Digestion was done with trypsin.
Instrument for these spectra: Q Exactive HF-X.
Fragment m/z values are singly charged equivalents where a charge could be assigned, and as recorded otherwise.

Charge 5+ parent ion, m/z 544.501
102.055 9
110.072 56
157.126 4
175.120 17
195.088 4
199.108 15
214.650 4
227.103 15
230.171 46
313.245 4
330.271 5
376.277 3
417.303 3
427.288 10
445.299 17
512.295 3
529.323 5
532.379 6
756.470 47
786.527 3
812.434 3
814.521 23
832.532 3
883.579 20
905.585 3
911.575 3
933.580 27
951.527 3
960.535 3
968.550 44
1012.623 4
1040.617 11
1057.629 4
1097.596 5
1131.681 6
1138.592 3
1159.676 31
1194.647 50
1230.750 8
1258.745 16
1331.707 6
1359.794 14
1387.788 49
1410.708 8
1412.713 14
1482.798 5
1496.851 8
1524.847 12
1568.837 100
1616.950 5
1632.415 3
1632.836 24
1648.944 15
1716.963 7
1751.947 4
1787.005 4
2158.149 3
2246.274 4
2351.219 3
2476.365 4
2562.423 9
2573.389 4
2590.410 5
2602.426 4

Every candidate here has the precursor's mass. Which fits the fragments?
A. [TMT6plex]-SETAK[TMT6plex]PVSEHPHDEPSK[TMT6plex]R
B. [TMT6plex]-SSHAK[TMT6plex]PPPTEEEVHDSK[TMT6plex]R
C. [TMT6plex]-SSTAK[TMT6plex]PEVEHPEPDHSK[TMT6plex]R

C: [TMT6plex]-SSTAK[TMT6plex]PEVEHPEPDHSK[TMT6plex]R. Per candidate, the matched b and y ions number 9 for A, 2 for B and 12 for C.

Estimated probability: 99%
Peaks accounted for: 175.120 is y1 +R, 532.379 is y2 +K[TMT6plex], 756.470 is y4 +HS, 968.550 is y6 +PD, 1097.596 is y7 +E, 1194.647 is y8 +P, 1331.707 is y9 +H, 933.580 is b5, 1159.676 is b7 +PE, 1258.745 is b8 +V, 1387.788 is b9 +E, 1524.847 is b10 +H, 951.527 is y6-NH3, 1012.623 is b6-H2O, 905.585 is a5, 1131.681 is a7, 1230.750 is a8, 1359.794 is a9, 1496.851 is a10, 199.108 is int(PE-CO), 227.103 is int(PE), 417.303 is int(SK[TMT6plex]-CO), 427.288 is int(SK[TMT6plex]-H2O), 445.299 is int(SK[TMT6plex]), 102.055 is imm E, 110.072 is imm H, 230.171 is whole tag